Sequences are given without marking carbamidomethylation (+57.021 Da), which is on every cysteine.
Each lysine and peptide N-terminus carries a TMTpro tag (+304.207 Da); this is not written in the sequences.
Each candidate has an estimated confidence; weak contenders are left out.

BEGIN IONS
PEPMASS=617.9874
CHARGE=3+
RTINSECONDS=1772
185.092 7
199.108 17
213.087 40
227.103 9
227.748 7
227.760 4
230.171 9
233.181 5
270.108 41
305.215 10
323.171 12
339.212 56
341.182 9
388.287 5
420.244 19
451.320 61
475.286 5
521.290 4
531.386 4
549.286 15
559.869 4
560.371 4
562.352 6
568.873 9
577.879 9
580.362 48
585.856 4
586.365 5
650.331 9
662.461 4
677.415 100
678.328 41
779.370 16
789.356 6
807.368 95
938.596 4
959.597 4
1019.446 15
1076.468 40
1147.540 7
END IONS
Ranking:
* DEEEPDGVPEK	0.99
PTMs: only the fixed ones | Monoisotopic mass: 1850.9395 Da | Error: +0.5 ppm | Share of listed intensity explained: 85% | Backbone bonds with an ion: 9 of 10 | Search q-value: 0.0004 | Protein match: PRKC apoptosis WT1 regulator protein (PAWR, Q96IZ0) | Residues: 126-136 | Protein's organism: Homo sapiens | Neutral mass: 1850.940 Da | Stretches of unproven order: P5-D6
Fragment assignments:
185.09  int. PD-CO
199.11  int. EP-CO
213.09  int. PD
227.10  int. EP
270.11  int. PDG
305.22  cleaved tag
339.21  y3^2
420.24  b1
451.32  y1
521.29  a2
549.29  b2
562.35  y2-H2O
580.36  y2
650.33  a3
677.42  y3
678.33  b3
779.37  a4
789.36  b4-H2O
807.37  b4
1019.45  b6
1076.47  b7

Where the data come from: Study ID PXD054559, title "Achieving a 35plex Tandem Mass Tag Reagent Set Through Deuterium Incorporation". In terms of species, the sample is from Homo sapiens. The sample: material: cells. Digested with trypsin. How were the ions fragmented? By HCD.